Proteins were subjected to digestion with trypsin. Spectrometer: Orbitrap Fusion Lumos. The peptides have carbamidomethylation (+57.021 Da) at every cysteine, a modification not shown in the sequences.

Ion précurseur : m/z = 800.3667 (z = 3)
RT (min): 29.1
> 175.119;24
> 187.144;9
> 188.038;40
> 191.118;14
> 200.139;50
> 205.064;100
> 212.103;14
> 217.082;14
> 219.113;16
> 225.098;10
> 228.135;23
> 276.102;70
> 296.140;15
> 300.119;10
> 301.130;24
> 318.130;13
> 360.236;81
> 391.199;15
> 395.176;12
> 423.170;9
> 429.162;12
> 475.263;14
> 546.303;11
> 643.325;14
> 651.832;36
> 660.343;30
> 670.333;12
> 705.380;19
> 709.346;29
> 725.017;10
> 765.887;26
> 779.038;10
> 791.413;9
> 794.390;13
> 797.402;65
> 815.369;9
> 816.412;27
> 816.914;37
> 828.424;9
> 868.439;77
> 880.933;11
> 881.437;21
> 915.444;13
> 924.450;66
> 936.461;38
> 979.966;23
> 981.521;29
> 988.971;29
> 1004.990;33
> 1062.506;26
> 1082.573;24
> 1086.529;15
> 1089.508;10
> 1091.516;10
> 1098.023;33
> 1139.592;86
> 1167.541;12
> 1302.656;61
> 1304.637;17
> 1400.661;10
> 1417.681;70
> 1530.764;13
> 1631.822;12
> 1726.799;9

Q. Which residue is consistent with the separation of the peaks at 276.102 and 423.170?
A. The gap amounts to 147.068; the matching residue is phenylalanine (F) at residue mass 147.068.

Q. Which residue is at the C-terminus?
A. That is arginine (R).

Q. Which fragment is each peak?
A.
205.064,b2
1139.592,y11
360.236,y3
868.439,y8
1417.681,y13
276.102,b3
924.450,y17²⁺
797.402,y7
1302.656,y12
816.914,y15²⁺ 13C
651.832,y12²⁺
1098.023,y20²⁺
660.343,y6
988.971,y18²⁺
709.346,y13²⁺
981.521,y9
816.412,y15²⁺
1062.506,y19²⁺
765.887,y14²⁺
175.119,y1
1082.573,y10
979.966,y18-H2O²⁺
881.437,y16²⁺ 13C
219.113,int AF
212.103,b3-CH4SO
191.118,int AF-CO
475.263,y4
217.082,int ES
915.444,y17-H2O²⁺
318.130,int SET
1530.764,y14
395.176,a4
1631.822,y15
546.303,y5
880.933,y16²⁺
1400.661,y13-NH3
300.119,int SET-H2O
1089.508,y20-NH3²⁺
779.038,p-CH4SO³⁺
423.170,b4

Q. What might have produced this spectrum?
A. {"GM[+15.9949]AFESETIDYGTIAHNADGKR": "confident, 99%"}